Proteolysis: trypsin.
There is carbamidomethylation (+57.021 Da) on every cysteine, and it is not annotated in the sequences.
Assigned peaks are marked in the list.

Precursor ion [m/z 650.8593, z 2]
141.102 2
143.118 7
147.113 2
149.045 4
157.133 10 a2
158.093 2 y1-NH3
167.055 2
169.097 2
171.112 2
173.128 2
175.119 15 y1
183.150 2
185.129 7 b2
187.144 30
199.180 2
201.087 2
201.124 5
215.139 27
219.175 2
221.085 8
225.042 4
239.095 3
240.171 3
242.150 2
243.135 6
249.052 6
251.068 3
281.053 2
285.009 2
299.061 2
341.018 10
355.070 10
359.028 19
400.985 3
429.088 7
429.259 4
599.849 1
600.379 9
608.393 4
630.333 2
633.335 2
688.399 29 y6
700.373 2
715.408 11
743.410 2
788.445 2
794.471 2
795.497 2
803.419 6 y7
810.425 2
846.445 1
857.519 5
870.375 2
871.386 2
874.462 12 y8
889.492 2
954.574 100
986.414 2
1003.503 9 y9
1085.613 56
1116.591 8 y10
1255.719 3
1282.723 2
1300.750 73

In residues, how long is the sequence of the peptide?
12 residues.

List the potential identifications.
{"AIIEADPLTTTR": "confident, 99%"}